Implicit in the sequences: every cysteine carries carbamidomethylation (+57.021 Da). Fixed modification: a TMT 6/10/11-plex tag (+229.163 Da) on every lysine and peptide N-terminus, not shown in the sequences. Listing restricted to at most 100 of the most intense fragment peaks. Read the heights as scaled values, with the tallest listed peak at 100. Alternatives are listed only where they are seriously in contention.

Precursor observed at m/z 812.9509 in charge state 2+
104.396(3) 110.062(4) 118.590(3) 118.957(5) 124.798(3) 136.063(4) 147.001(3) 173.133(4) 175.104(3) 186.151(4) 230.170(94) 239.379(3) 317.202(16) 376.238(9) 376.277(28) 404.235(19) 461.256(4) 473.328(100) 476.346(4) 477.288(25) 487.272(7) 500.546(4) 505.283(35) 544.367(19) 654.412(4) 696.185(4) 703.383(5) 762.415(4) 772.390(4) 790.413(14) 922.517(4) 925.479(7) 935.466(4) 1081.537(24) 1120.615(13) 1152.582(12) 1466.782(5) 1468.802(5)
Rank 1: SSTPTSYQAPK 99%
Mods: only the fixed ones | Molecular formula: C66[13C]8H119N15[15N]2O23 | Calculated mass: 1623.8874 Da | Mass error: -0.1 ppm | Intensity explained: 85% | Bonds covered: 8 of 10 | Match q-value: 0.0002 | Organism: Homo sapiens | Precursor neutral mass: 1623.887 Da
Peak assignments: 230.170 (cleaved tag); 317.202 (b1); 376.238 (a2); 376.277 (y1); 404.235 (b2); 473.328 (y2); 477.288 (a3); 487.272 (b3-H2O); 505.283 (b3); 544.367 (y3); 654.412 (y4-H2O); 703.383 (b5); 762.415 (a6); 790.413 (b6); 922.517 (y6); 935.466 (b7-H2O); 1081.537 (b8); 1120.615 (y8); 1152.582 (b9)

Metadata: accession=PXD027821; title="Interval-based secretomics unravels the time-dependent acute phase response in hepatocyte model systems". Species of origin: Homo sapiens. Sample details: material: secretome (cell culture supernatant). Protease: trypsin. Instrument | Q Exactive.